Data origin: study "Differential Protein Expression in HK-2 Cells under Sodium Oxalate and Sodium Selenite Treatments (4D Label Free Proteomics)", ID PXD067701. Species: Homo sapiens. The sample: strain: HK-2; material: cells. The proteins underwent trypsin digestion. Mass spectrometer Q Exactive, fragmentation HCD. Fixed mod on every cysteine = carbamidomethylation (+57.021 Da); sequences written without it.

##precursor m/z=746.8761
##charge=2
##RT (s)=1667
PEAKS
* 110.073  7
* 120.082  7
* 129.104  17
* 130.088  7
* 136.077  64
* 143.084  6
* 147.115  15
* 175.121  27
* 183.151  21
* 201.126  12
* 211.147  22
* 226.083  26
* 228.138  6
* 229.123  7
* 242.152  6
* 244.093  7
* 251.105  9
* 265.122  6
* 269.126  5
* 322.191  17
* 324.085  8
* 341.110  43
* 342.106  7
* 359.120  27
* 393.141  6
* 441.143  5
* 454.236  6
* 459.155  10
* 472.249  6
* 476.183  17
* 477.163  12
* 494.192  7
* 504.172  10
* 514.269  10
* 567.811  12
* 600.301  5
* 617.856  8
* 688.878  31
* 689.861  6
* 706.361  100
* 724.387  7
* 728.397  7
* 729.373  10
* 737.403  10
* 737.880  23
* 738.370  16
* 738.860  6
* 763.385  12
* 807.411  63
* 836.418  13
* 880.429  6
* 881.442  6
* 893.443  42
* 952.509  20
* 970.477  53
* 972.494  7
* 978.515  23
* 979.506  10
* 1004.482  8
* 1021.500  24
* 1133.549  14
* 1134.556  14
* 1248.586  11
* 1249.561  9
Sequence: AADTLQGPMQAAYR
Reliability: 0.90
Molecular formula: C63H101N19O21S | Share of listed intensity explained: 23% | Bond coverage: 5 of 13 | Organism: Homo sapiens | Observed mass: 1491.738 Da | Order taken from the database: D3-L5, P8-Y13
Explained peaks:
136.077,imm(Y)
143.084,b2
175.121,y1
454.236,b5-H2O
472.249,b5
600.301,b6
737.880,p-H2O++
738.370,p-NH3++
836.418,y7
893.443,y8
1004.482,y9-NH3
1021.500,y9